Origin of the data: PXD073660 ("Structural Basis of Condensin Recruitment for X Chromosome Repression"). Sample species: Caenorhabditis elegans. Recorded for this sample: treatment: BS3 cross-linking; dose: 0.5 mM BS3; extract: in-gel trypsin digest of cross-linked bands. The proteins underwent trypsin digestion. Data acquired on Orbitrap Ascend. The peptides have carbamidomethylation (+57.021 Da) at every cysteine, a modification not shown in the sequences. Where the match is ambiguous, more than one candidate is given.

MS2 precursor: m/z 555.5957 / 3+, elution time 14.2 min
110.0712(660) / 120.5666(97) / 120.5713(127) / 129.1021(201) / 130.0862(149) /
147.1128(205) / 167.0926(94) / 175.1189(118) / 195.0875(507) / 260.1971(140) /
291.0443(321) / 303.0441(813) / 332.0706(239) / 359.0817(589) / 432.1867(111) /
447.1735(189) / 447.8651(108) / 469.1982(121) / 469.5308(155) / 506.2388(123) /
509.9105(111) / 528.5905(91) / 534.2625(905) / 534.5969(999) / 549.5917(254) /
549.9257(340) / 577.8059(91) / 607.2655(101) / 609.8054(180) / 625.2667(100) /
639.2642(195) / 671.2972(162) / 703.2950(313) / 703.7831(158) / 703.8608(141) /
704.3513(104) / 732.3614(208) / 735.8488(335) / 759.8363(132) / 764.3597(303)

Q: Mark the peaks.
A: y1+ (147.1128), y2+ (260.1971), y9++ (609.8054), y11++ (735.8488), y12++ (764.3597), y12+++ (509.9105), b2+ (195.0875), b4+ (447.1735), b10++ (639.2642), b11++ (703.2950), b12++ (759.8363), y1-H2O+ (129.1021), y1-NH3+ (130.0862), y9-CH4SO++ (577.8059), y12-CH4SO++ (732.3614), a2+ (167.0926), p-CH4SO+++ (534.2625), p-H2O+++ (549.5917), Imm-H (110.0712), p-CH4SO+++ isotope (534.5969), p-H2O+++ isotope (549.9257)

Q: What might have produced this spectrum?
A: HGHDFNREM[Oxidation]HQLK
Conf.: 99%